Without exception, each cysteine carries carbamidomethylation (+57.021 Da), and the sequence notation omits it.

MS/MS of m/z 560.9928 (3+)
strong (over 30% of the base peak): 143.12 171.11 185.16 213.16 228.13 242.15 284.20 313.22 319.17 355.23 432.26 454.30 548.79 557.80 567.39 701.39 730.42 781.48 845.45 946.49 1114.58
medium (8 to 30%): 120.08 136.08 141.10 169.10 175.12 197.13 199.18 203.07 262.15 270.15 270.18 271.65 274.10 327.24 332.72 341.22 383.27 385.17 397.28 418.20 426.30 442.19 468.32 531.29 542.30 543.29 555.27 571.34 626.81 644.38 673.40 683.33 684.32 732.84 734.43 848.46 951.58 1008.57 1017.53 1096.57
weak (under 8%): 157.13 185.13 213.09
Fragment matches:
y_1	175.12
y_2	262.15
y_3	319.17
y_4	432.26
y_6	673.40
y_7	730.42
y_8	845.45
y_9	946.49
y_10	1017.53
y_11	1114.58
y_11++	557.80
b_2	213.16
b_3	284.20
b_4	383.27
b_5	454.30
b_6	567.39
b_11	1008.57
y_5-H2O	542.30
y_5-NH3	543.29
y_5-H2O++	271.65
y_11-H2O	1096.57
y_11-H2O++	548.79
a_2	185.16
a_5	426.30
internal PA-CO	141.10
internal VA-CO	143.12
internal AL-CO	157.13
internal PA	169.10
internal VA	171.11
internal AL	185.13
internal LQ	242.15
internal PAT	270.15
internal VAV	270.18
internal TDG	274.10
internal VAVA	341.22
internal LQL	355.23
internal PATD	385.17
internal PATDG	442.19
internal PATDGL	555.27
Assignment: IVAVALPATDGLQLGSR, 99%
Modified residues: none | Calculated mass: 1679.9570 Da | Error: -0.3 ppm | Order not fixed by the main ion series: I1-V2, L12-Q13

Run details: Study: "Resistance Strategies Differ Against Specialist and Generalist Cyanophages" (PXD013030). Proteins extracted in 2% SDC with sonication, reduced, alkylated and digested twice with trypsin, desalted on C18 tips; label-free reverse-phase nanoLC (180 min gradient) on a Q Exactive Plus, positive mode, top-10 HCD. Sample details: organism: Synechococcus; treatment: cyanophage infection. Proteins were digested with trypsin. Fragmentation used: HCD.